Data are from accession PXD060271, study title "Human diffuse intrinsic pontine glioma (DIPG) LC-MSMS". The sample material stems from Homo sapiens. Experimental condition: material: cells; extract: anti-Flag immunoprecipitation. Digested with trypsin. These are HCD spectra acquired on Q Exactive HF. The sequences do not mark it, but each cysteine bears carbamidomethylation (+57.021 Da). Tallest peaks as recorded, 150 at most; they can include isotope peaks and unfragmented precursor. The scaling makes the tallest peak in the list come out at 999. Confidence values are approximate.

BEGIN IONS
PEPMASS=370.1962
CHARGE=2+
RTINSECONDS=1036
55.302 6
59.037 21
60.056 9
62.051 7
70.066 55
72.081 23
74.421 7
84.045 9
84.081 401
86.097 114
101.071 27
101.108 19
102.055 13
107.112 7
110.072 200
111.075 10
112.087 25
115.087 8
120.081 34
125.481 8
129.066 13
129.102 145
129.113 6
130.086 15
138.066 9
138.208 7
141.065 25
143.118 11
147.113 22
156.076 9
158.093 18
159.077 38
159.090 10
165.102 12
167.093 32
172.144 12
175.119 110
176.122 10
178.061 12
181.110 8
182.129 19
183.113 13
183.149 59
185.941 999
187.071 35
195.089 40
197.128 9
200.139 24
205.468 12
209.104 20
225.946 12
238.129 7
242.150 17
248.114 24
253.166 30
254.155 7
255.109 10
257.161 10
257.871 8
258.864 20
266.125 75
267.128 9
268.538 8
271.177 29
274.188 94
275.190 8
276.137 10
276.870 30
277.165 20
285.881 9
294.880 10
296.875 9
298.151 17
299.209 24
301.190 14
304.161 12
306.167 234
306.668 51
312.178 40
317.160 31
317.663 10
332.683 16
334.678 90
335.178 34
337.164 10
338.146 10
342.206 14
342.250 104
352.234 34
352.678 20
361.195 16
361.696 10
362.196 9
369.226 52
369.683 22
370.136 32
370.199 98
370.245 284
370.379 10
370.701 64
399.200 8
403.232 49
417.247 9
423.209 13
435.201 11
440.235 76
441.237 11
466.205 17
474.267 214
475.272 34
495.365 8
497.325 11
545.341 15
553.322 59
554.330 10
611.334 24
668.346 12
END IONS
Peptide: AGHAEVR
ID confidence: firm
Modifications: none
Chemical formula: C30H50N12O10
Error: +0.8 ppm
Explained intensity: 32%
Cleavages seen: 6 of 6
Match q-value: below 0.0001
Stretches of unproven order: none
Peaks accounted for:
  72.081 V immonium
  84.045 E-H2O immonium
  101.071 a2
  102.055 E immonium
  110.072 H immonium
  111.075 H immonium iso1
  112.087 R-NH3 immonium
  129.066 b2
  129.113 R immonium
  158.093 y1-NH3
  175.119 y1
  176.122 y1 iso1
  238.129 a3
  248.114 b3-H2O
  257.161 y2-NH3
  266.125 b3
  267.128 b3 iso1
  274.188 y2
  275.190 y2 iso1
  306.167 y5++
  306.668 y5++ iso1
  334.678 y6++
  335.178 y6++ iso1
  337.164 b4
  338.146 int. HAE
  361.195 precursor-H2O++
  361.696 precursor-H2O++ iso1
  362.196 precursor-H2O++ iso2
  370.199 precursor++
  370.701 precursor++ iso1
  403.232 y3
  466.205 b5
  474.267 y4
  475.272 y4 iso1
  668.346 y6